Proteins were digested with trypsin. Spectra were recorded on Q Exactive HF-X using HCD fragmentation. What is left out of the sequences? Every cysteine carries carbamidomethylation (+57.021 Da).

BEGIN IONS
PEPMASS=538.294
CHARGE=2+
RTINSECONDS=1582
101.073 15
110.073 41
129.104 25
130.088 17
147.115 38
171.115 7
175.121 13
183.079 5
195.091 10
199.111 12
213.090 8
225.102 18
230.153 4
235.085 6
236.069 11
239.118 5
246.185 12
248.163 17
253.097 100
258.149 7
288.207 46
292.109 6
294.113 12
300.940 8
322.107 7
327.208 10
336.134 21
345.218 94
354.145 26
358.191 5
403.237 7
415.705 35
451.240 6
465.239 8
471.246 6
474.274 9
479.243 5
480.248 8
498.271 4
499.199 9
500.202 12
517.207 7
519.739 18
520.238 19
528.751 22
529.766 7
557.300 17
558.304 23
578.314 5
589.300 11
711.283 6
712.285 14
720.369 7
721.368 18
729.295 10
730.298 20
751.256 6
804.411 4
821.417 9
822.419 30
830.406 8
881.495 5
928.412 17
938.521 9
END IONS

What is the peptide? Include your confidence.
HGGGGIVHDVK (0.99)

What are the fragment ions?
* 147.115 = y1+ +K
* 246.185 = y2+ +V
* 498.271 = y4+ +HD
* 881.495 = y9+
* 938.521 = y10+ +G
* 195.091 = b2+ +HG
* 479.243 = b6+
* 578.314 = b7+ +V
* 358.191 = b8++ +H
* 830.406 = b9+ +D
* 415.705 = b9++
* 465.239 = b10++ +V
* 129.104 = y1-H2O+
* 130.088 = y1-NH3+
* 327.208 = internal GGIV
* 451.240 = internal VHDV
* 110.073 = immonium H

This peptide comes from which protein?
DNA-directed RNA polymerase subunit beta (rpoB, A0AAW8RC42, Carnobacterium divergens), residues 880 to 890; it is shared, with other genes numbering 1.

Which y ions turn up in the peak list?
y1, y2, y4, y9 and y10.